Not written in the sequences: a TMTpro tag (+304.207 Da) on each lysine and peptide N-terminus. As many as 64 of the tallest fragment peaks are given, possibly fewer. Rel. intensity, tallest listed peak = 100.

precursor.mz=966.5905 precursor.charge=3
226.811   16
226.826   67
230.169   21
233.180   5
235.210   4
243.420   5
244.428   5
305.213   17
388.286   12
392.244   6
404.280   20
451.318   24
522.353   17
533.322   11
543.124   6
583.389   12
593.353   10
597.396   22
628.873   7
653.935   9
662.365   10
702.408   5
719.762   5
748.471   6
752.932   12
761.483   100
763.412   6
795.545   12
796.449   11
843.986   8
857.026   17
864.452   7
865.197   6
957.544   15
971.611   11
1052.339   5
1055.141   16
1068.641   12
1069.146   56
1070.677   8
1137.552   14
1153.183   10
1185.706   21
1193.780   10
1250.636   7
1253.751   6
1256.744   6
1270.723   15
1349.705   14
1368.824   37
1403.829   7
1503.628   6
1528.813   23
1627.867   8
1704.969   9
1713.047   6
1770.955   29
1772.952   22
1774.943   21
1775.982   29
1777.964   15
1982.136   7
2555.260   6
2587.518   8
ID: SFKVDAFTSIKPAAAK
Confidence: confident
Competing matches: -
Molecular formula: C110[13C]28H225N23[15N]8O34
Calculated mass: 2896.7532 Da
Mass error: -1.2 ppm
Matched intensity: 42%
Cleavages seen: 13 of 15
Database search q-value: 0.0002
Protein match: Molybdopterin oxidoreductase, iron-sulfur binding subunit (hmoA, Q6MML9)
Position in protein: 587-602
Observed mass: 2896.750 Da
Peak assignments: 761.483 (y5) | 1069.146 (b11++) | 451.318 (y1) | 597.396 (y6++) | 1185.706 (b5) | 305.213 (whole tag) | 857.026 (y11++) | 522.353 (y2) | 752.932 (b8++) | 796.449 (b9++) | 971.611 (b3) | 1193.780 (y6) | 1153.183 (b13++) | 593.353 (b5++) | 653.935 (y7++) | 1704.969 (b10) | 1070.677 (b4) | 843.986 (b10-H2O++) | 628.873 (b6++) | 1713.047 (y11) | 1256.744 (b6) | 1253.751 (y15++) | 392.244 (b1) | 702.408 (b7++)
Looks chimeric with: VEETTSGEIVPVIVR [z=2] - 533.322 (b2) | 583.389 (y5) | 662.365 (b3) | 763.412 (b4) | 795.545 (y7) | 1068.641 (y10) | 1137.552 (b8) | 1250.636 (b9) | 1270.723 (y12) | 1349.705 (b10) | 1528.813 (y14)

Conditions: organism=Bdellovibrio bacteriovorus HD100. Sample details: strain: HD100 and K-12 MG1655; material: cell pellet; genotype: wild type; medium: Ca/HEPES buffer. The protease used was trypsin. Measured on Orbitrap Fusion Lumos.